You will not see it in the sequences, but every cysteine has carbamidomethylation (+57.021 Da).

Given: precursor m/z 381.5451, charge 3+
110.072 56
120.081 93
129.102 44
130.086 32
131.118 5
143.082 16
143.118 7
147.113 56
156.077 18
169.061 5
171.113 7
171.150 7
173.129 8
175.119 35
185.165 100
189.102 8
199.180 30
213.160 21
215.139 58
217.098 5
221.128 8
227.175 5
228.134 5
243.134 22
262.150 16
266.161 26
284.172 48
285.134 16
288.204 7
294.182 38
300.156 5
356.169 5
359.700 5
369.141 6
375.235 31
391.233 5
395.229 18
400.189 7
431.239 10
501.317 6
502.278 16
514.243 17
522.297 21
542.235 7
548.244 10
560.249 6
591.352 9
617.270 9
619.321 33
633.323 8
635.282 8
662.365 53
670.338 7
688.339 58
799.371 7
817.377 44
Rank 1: VILEGEAFHK [high]
Formula: C53H83N13O15
Calculated mass: 1141.6132 Da
Mass error: +0.3 ppm
Matched intensity: 63%
Backbone bonds with an ion: 7 of 9
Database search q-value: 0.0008
Source protein: LIM zinc-binding domain-containing protein (A0A3Q7GLD9)
Position in protein: 119-128
Order not fixed by the main ion series: V1-I2, G5-E6
Ions assigned:
| m/z | ion |
|---|---|
| 147.113 | y1 |
| 284.172 | y2 |
| 431.239 | y3 |
| 502.278 | y4 |
| 688.339 | y6 |
| 817.377 | y7 |
| 213.160 | b2 |
| 129.102 | y1-H2O |
| 130.086 | y1-NH3 |
| 266.161 | y2-H2O |
| 670.338 | y6-H2O |
| 799.371 | y7-H2O |
| 400.189 | y7-H2O^2 |
| 185.165 | a2 |
| 199.180 | int(IL-CO) |
| 215.139 | int(LE-CO) |
| 227.175 | int(IL) |
| 243.134 | int(LE) |
| 285.134 | int(FH) |
| 300.156 | int(LEG) |
| 356.169 | int(AFH) |
| 110.072 | imm. H |
| 120.081 | imm. F |

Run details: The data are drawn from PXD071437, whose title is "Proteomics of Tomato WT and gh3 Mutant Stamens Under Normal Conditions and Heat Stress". The sample derives from Solanum lycopersicum. The sample: strain: Micro-Tom; material: stamens from 10 mm floral buds. Proteolysis was carried out with trypsin. Source instrument: Q Exactive.